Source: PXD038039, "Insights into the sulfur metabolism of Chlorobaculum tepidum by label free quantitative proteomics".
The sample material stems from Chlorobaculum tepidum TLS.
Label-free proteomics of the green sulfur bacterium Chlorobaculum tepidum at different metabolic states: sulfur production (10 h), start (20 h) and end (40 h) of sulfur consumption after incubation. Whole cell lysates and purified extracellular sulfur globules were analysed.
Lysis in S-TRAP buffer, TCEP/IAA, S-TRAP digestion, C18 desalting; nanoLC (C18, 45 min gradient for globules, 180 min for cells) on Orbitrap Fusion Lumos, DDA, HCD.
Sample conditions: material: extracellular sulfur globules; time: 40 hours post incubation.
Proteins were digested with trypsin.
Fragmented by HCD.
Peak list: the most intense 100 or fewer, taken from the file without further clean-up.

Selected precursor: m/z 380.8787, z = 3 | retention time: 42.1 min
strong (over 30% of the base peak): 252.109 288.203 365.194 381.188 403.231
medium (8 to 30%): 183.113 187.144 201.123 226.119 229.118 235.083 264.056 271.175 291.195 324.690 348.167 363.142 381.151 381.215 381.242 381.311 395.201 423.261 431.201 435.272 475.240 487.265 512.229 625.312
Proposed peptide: NHLM[+15.9949]LLDLR, 99%
PTMs: oxidation on M4
Error: +1.9 ppm
Explained intensity: 54%
Backbone bonds with an ion: 6 of 8
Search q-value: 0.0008
Protein match: Serine hydroxymethyltransferase (glyA, Q8KC36)
Residues: 331-339
Observed mass: 1139.614 Da
Labelled peaks:
m/z 288.203: y2
m/z 365.194: b3
m/z 252.109: b2
m/z 403.231: y3
m/z 512.229: b4
m/z 625.312: b5
m/z 235.083: b2-NH3
m/z 271.175: y2-NH3
m/z 201.123: internal-LD-CO
m/z 475.240: b8-NH3 2+
m/z 348.167: b3-NH3
m/z 229.118: internal-LD